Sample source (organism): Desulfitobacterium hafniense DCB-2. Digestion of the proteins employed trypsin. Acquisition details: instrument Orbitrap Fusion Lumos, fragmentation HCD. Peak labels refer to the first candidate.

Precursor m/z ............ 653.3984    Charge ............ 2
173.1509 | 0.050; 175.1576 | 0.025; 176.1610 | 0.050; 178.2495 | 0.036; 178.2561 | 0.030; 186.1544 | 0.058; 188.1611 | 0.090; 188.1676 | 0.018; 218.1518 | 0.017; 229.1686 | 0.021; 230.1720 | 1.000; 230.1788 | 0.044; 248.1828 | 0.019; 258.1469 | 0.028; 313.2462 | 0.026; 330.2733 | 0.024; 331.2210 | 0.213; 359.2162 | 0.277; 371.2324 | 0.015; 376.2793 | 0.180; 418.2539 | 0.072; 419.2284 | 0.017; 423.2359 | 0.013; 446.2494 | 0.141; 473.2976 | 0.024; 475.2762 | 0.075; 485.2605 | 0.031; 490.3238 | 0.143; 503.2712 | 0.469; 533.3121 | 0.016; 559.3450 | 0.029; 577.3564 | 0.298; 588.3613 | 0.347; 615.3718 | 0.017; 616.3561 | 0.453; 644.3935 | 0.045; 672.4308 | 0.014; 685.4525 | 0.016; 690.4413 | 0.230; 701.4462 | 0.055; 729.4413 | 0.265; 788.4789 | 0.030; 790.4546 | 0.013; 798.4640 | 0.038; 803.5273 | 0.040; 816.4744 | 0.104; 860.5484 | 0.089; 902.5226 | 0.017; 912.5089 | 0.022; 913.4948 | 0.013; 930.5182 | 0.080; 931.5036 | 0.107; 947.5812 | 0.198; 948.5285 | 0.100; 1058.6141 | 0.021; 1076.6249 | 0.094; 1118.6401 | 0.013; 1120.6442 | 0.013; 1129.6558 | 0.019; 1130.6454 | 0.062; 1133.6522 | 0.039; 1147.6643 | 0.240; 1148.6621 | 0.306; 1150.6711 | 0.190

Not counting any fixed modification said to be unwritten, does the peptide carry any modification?
Yes; a TMT 6/10/11-plex tag on the N-terminus and a TMT 6/10/11-plex tag on K8.

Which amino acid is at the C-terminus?
Lysine, i.e. K.

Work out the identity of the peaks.
- y1, 376.28
- y2, 490.32
- y3, 577.36
- y4, 690.44
- y5, 803.53
- y6, 860.55
- y7, 947.58
- b1, 359.22
- b2, 446.25
- b3, 503.27
- b4, 616.36
- b5, 729.44
- b6, 816.47
- b7, 930.52
- y2-NH3, 473.30
- y3-H2O, 559.35
- y4-H2O, 672.43
- b3-H2O, 485.26
- b6-H2O, 798.46
- b7-H2O, 912.51
- b7-NH3, 913.49
- a1, 331.22
- a2, 418.25
- a3, 475.28
- a4, 588.36
- a5, 701.45
- a6, 788.48
- a7, 902.52
- precursor-H2O++, 644.39
- int SGI, 258.15
- int SGIL, 371.23
- whole tag, 230.17

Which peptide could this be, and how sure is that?
[TMT6plex]-ESGILSNK[TMT6plex]
Confidence: very high, 99%
Competing matches: n/a

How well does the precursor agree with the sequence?
Using the theoretical m/z of 653.3926, one obtains an error of +8.9 ppm.

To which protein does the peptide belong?
Chromosome partition protein Smc (smc, B8FRR8), residues 274 to 281.

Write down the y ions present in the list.
y1, y2, y3, y4, y5, y6 and y7.